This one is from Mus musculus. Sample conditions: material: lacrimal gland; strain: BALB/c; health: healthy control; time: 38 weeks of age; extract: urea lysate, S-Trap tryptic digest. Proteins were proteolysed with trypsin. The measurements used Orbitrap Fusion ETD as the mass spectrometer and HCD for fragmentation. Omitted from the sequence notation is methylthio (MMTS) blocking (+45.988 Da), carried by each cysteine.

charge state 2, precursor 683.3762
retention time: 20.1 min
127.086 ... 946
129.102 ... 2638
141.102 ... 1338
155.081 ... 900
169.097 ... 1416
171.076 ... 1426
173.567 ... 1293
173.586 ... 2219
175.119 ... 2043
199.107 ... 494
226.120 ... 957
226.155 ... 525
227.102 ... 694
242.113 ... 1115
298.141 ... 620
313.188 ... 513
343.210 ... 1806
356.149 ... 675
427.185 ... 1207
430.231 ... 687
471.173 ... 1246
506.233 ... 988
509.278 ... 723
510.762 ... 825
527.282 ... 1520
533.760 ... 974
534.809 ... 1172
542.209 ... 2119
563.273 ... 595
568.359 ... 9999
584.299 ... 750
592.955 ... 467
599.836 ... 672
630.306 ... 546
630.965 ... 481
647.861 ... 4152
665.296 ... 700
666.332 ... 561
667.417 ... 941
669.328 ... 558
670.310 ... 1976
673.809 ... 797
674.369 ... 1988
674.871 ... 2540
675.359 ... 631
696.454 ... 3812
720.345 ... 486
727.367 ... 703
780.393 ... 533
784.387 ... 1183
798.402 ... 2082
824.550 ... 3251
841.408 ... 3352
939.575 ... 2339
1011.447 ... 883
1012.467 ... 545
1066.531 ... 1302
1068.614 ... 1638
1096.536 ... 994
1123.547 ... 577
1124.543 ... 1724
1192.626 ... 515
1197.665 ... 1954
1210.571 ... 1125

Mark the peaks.
175.119: y1 +R, 343.210: y3 +PA, 568.359: y5 +PK, 696.454: y6 +K, 824.550: y7 +K, 939.575: y8 +D, 1068.614: y9 +E, 534.809: y9++, 1197.665: y10 +E, 647.861: y11++ +P, 169.097: b2 +AP, 298.141: b3 +E, 427.185: b4 +E, 542.209: b5 +D, 670.310: b6 +K, 798.402: b7 +K, 780.393: b7-H2O, 141.102: a2, 674.369: precursor-H2O++, 674.871: precursor-NH3++, 199.107: internal PE-CO, 226.155: internal KP, 227.102: internal PE, 356.149: internal PEE, 471.173: internal PEED, 727.367: internal PEEDKK

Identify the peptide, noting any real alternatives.
APEEDKKPKPAR
Estimated probability: 99%

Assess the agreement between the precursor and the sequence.
-2.5 ppm, based on a calculated m/z of 683.3779.

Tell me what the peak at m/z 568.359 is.
m/z 568.359 represents y5, namely the last 5 residues (PKPAR), charge 1+.

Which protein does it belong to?
Hypoxia up-regulated protein 1 (Hyou1, Q9JKR6), residues 680 to 691.